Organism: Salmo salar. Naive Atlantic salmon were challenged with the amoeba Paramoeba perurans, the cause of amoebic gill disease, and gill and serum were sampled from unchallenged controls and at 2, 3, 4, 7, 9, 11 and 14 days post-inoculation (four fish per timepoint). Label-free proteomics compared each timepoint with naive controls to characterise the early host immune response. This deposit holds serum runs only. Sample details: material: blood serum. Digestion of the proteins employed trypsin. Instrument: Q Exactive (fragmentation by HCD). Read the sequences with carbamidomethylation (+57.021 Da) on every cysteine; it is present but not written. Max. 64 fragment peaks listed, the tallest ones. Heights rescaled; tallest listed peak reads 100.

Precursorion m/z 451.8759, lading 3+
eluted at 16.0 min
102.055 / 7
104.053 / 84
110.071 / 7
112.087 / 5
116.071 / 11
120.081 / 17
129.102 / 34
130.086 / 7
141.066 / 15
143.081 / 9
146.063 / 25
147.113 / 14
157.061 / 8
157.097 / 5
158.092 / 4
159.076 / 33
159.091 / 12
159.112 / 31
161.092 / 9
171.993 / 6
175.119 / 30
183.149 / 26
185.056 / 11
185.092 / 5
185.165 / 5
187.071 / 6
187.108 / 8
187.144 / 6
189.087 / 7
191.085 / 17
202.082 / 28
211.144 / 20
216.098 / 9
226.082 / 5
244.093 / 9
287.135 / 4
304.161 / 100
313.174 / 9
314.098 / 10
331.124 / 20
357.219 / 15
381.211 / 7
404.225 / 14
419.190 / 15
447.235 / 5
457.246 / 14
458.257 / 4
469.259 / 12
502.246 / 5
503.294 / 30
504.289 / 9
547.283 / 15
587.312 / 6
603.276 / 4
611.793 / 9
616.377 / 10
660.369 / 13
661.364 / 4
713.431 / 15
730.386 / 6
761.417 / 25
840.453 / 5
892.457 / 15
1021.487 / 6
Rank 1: MSNEMTIKDER [confident]
Modified residues: none
Elemental formula: C53H92N16O21S2
Intensity explained: 41%
Bond coverage: 8 of 10
Protein: Uncharacterized protein (LOC106570873, A0ABM3CXL7)
Position in protein: 248-258
Species: Salmo salar
What each peak is: [(102.055, "imm(E)"), (104.053, "imm(M)"), (112.087, "imm(R-NH3)"), (158.092, "y1-NH3"), (175.119, "y1"), (191.085, "a2"), (287.135, "y2-NH3"), (304.161, "y2"), (331.124, "internal-SNE"), (381.211, "y6(2+)"), (419.190, "y3"), (502.246, "y8-H2O(2+)"), (547.283, "y4"), (603.276, "y10-NH3(2+)"), (611.793, "y10(2+)"), (660.369, "y5"), (761.417, "y6"), (892.457, "y7")]
Likely co-fragmented peptide: STPLVGTAR [z=2] - b2 189.087, y4 404.225, y5 503.294, y6 616.377, y7 713.431